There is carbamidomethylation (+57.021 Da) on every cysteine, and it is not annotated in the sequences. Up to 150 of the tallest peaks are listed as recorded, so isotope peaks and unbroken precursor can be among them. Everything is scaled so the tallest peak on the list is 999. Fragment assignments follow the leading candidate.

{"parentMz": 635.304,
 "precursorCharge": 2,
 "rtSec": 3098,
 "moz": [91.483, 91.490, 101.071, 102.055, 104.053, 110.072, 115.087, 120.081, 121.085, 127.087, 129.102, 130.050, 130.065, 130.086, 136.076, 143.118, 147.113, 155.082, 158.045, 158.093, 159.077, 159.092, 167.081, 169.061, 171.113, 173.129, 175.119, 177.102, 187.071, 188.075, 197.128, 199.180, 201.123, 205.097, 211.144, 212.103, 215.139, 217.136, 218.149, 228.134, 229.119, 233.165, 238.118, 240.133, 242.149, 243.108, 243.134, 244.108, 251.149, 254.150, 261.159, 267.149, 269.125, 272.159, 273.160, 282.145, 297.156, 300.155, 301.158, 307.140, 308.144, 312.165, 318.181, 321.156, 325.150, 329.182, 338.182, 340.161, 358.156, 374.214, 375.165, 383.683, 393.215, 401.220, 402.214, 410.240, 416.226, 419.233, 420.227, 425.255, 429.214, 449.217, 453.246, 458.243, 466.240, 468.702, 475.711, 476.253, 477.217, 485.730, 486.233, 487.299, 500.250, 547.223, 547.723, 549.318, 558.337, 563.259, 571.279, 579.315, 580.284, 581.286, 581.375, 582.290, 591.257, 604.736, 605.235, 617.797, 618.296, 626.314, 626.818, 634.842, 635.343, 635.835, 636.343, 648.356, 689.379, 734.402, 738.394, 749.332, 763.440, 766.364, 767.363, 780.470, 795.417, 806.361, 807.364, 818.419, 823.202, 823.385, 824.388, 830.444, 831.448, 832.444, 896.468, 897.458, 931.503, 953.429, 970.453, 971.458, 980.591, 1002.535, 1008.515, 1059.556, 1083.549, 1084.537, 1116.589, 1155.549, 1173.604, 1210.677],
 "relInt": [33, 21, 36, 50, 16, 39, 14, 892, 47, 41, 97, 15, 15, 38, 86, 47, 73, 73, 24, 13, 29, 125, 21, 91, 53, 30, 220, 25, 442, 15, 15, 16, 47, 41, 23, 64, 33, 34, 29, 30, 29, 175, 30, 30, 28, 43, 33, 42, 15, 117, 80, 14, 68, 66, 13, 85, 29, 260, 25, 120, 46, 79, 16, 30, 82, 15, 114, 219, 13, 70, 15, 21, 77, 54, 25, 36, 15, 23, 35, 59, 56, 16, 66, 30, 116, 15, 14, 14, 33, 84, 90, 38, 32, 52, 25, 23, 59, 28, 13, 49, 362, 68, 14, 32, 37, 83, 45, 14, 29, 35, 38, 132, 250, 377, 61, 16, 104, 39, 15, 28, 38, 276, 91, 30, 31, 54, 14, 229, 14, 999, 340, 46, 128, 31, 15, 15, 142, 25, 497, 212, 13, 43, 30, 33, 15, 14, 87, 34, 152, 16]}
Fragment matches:
y1	175.119
y2	338.182
y3	466.240
y4	580.284
y5	766.364
y5^2	383.683
y6	823.385
y7	970.453
y7^2	485.730
b2	187.071
b3	300.155
y1-17	158.093
y2-17	321.156
y3-17	449.217
y4-17	563.259
y5-17	749.332
y6-17	806.361
y7-17	953.429
y7-17^2	477.217
b2-18	169.061
b3-18	282.145
b4-18	429.214
b5-18	486.233
a1	102.055
a2	159.077
a3	272.159
int GL-28	143.118
int GL	171.113
int FG-28	177.102
int FG	205.097
int LF-28	233.165
int NQ	243.108
int GW	244.108
int LF	261.159
int GLF	318.181
Q immonium	101.071
F immonium	120.081
Y immonium	136.076
W immonium	159.092
F immonium 13C	121.085
b2 13C	188.075
a3 13C	273.160
b3 13C	301.158
y4 13C	581.286
y4 13C2	582.290
y5 13C	767.363
y6-17 13C	807.364
y6 13C	824.388
y7 13C	971.458
Top candidate: EGLFGWNQYR [0.99]
PTMs: none; Calculated monoisotopic mass: 1268.5938 Da; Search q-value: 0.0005; Protein: Uncharacterized protein (PSYICH_LOCUS1702, A0A9P0CBI3); Protein positions: 196-205; Neutral mass: 1268.593 Da; Specificity: one end was not made by the enzyme; Residues whose order the peaks leave open: E1-G2

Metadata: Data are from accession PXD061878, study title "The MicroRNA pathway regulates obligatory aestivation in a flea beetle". Sampled organism(s): Psylliodes chrysocephalus. Sample details: material: whole body, adult females (pool of 4). Proteolysis: trypsin. Spectra from Q Exactive, fragmentation method HCD.